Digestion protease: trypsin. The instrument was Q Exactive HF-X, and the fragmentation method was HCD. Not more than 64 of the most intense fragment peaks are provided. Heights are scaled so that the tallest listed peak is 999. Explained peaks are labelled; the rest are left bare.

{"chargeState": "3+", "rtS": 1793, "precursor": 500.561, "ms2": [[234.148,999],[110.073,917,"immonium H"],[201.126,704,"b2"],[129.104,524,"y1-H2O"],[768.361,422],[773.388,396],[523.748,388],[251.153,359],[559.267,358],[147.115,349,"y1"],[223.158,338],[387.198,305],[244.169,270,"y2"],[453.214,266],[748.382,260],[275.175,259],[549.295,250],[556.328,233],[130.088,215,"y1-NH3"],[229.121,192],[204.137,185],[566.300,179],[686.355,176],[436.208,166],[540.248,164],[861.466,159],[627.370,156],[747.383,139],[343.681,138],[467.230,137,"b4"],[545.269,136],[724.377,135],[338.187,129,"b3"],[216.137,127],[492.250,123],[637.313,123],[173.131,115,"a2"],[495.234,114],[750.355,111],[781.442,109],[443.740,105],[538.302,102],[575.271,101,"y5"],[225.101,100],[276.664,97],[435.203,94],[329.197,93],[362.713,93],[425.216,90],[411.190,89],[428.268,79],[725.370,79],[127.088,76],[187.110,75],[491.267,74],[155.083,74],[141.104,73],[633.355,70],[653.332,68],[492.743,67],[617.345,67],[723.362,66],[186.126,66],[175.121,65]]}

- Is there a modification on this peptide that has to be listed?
  None to report.

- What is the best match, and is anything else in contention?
  SIHEIDDDDDTPK
Reliability: 99%
Other contenders: none in contention

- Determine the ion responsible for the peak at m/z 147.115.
  It is y1 at m/z 147.115: the last residue (K), charge 1+.

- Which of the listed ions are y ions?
  y1, y2 and y5.

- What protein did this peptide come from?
  Probable DNA-directed RNA polymerase subunit delta (rpoE, A0AB35G128, Leuconostoc gelidum), residues 90 to 102 (other genes whose proteins hold it: 1).

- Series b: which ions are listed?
  b2, b3 and b4.